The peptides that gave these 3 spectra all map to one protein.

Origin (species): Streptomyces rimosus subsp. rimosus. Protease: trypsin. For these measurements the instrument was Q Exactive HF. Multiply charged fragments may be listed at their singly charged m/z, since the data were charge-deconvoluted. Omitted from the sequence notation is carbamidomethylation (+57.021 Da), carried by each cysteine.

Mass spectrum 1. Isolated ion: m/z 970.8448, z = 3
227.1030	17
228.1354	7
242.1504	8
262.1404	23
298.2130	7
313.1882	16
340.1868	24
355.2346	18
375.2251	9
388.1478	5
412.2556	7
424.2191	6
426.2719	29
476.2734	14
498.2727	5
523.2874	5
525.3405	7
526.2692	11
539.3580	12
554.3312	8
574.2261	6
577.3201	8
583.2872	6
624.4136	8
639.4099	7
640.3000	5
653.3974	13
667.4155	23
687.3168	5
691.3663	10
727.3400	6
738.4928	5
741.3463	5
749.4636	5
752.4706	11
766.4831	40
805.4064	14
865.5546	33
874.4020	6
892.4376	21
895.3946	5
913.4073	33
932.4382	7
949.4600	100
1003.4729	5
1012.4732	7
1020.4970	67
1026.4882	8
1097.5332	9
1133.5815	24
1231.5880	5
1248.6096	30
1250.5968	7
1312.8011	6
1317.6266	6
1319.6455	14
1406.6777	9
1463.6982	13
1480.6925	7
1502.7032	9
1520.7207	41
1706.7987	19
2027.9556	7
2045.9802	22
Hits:
- ILQALGAVVPELWGGSADLAGSNNTTIDK (prob. 99%)
Labelled peaks:
227.10  internal PE
228.14  internal GAV
242.15  internal LQ
262.14  y2
313.19  internal LQA
340.19  internal PEL
355.23  b3
375.23  y3
426.27  b4
476.27  y4
526.27  internal PELW
539.36  b5
577.32  y5
583.29  internal PELWG
667.42  b7
691.37  y6
738.49  a8
749.46  b8-17
766.48  b8
805.41  y7
865.55  b9
892.44  y8
932.44  y9-17
949.46  y9
1003.47  y10-17
1020.50  y10
1133.58  y11
1231.59  y12-17
1248.61  y12
1319.65  y13
1406.68  y14
1463.70  y15
1502.70  y16-18
1520.72  y16
1706.80  y17
2027.96  y20-18
2045.98  y20

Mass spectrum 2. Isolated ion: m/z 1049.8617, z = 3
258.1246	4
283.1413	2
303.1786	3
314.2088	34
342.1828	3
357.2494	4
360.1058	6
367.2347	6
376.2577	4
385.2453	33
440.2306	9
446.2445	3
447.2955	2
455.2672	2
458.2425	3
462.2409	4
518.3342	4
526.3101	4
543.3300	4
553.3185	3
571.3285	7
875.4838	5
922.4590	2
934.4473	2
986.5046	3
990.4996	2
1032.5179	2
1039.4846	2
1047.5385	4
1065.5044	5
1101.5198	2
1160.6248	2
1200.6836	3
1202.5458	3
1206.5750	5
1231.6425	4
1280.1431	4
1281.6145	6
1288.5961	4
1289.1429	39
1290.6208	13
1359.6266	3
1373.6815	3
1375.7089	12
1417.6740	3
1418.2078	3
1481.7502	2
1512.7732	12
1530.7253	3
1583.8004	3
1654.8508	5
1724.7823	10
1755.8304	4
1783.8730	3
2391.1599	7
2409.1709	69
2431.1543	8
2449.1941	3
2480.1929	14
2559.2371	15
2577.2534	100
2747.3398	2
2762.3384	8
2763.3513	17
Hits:
- SIIAWPAPNAQNTEAAHGSALGDEEVAATKK (prob. 99%)
Labelled peaks:
258.12  internal AW
283.14  internal APN
314.21  b3
357.25  a4
367.23  b4-18
376.26  y3
385.25  b4
447.30  y4
518.33  y5
543.33  a5
553.32  b5-18
571.33  b5
875.48  y8
934.45  y19-17^2
990.50  y9
1047.54  y10
1160.62  y11
1231.64  y12
1280.14  y26-18^2
1289.14  y26^2
1373.68  y27-17^2
1375.71  y14
1417.67  y28^2
1512.77  y15
1583.80  y16
1654.85  y17
1755.83  b17-17
1783.87  y18
2391.16  y24-18
2409.17  y24
2480.19  y25
2559.24  y26-18
2577.25  y26
2763.35  y27

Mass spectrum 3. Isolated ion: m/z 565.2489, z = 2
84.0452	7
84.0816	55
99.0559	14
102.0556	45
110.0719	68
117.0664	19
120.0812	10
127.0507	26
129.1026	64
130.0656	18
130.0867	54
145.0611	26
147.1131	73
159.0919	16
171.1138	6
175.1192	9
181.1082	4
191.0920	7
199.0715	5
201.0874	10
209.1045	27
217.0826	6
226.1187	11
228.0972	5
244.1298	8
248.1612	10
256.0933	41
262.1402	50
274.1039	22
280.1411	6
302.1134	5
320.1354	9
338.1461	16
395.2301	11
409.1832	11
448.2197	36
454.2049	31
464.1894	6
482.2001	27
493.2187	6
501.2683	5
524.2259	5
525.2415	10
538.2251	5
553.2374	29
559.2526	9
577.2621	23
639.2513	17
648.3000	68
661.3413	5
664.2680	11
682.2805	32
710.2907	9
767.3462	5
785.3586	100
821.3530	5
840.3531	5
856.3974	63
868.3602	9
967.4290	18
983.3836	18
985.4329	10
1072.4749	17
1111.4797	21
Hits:
- GSEAHAEWDK (prob. 99%)
Labelled peaks:
84.05  Imm-E-18
84.08  Imm-K-17
102.06  Imm-E
110.07  Imm-H
117.07  a2
127.05  b2-18
129.10  y1-18
130.09  y1-17
145.06  b2
147.11  y1
159.09  Imm-W
181.11  internal AH-28
199.07  internal SE-18
201.09  internal EA
209.10  internal AH
217.08  internal SE
244.13  y2-18
256.09  b3-18
262.14  y2
274.10  b3
280.14  internal AHA
302.11  internal WD
320.14  internal EAH-18
338.15  internal EAH
409.18  internal EAHA
448.22  y3
454.20  a5
464.19  b5-18
482.20  b5
493.22  y8^2
524.23  internal HAEW
525.24  a6
553.24  b6
559.25  y4-18
577.26  y4
648.30  y5
664.27  b7-18
682.28  b7
767.35  y6-18
785.36  y6
856.40  y7
868.36  b8
967.43  y8-18
983.38  b9
985.43  y8
1072.47  y9

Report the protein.
Transketolase (tkt, A0ABY3Z9W4).

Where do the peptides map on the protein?
SIIAWPAPNAQNTEAAHGSALGDEEVAATKK (264-294), GSEAHAEWDK (321-330), ILQALGAVVPELWGGSADLAGSNNTTIDK (380-408).

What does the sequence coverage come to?
In residues: 70 of 692, or 10%.